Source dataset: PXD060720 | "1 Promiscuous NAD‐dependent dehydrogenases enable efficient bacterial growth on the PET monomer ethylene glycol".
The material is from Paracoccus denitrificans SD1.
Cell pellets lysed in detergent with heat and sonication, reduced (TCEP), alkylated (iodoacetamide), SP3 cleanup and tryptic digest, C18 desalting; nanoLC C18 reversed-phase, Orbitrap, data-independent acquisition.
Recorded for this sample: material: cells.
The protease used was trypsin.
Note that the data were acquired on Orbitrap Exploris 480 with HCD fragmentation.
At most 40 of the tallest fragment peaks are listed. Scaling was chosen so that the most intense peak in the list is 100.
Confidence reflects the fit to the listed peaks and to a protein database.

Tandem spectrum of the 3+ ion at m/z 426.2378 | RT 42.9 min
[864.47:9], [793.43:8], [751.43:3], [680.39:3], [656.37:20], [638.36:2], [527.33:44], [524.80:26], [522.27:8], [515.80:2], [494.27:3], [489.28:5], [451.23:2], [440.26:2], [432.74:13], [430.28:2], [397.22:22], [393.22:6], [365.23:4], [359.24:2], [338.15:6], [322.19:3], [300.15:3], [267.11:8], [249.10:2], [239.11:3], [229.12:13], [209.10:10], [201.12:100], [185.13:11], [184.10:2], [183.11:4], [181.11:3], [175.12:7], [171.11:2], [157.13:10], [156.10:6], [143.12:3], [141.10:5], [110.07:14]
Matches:
* DIALAHEPALAR (confidence 99%)
Modified residues: none | Molecular formula: C56H93N17O17 | Precursor error: -1.5 ppm | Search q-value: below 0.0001 | Protein match: Aminopeptidase N (Pden_4053, A1B9C5) | Protein's organism: Paracoccus denitrificans | Measured neutral mass: 1275.692 Da
Explained peaks:
110.07 → imm. H
157.13 → int IA-CO
175.12 → y_1
181.11 → int AH-CO
185.13 → int IA
201.12 → a_2
209.10 → int AH
229.12 → b_2
239.11 → int HE-CO
249.10 → int HE-H2O
267.11 → int HE
300.15 → b_3
322.19 → int LAH
338.15 → int AHE
359.24 → y_3
393.22 → int ALAH
397.22 → y_7²⁺
430.28 → y_4
432.74 → y_8²⁺
451.23 → int LAHE
489.28 → y_9²⁺
515.80 → y_10-H2O²⁺
524.80 → y_10²⁺
527.33 → y_5
638.36 → y_6-H2O
656.37 → y_6
793.43 → y_7
864.47 → y_8